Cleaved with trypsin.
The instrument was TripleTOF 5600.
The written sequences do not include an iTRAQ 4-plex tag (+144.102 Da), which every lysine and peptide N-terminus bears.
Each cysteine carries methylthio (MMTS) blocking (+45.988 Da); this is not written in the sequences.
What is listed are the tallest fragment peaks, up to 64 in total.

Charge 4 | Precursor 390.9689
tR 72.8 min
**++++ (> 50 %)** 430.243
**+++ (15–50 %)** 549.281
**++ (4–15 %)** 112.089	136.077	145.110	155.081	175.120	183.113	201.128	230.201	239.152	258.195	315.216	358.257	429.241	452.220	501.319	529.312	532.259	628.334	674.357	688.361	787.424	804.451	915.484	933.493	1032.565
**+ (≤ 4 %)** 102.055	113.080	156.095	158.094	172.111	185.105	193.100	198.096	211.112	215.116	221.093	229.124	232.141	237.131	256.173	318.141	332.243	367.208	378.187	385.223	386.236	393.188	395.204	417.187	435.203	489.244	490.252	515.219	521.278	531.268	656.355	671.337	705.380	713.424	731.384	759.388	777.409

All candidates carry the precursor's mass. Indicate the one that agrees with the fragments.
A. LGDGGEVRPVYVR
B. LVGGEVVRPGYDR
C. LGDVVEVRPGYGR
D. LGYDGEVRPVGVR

LGDVVEVRPGYGR, listed as C. Compare the matched b and y ions: 4 for A, 2 for B, 12 for C and 3 for D.

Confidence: very strong, 99%
Peak assignments:
102.06  imm(E)
112.09  imm(R-NH3)
136.08  imm(Y)
145.11  tag ion
155.08  int. PG
158.09  y1-NH3
175.12  y1
193.10  int. GY-CO
215.12  y2-NH3
221.09  int. GY
230.20  a1
232.14  y2
258.20  b1
315.22  b2
367.21  int. EVR-H2O
385.22  int. EVR
395.20  y3
430.24  b3
435.20  y4-NH3
501.32  a4
529.31  b4
532.26  y5-NH3
549.28  y5
688.36  y6-NH3
705.38  y6
787.42  y7-NH3
804.45  y7
915.48  y8-H2O
933.49  y8
1032.57  y9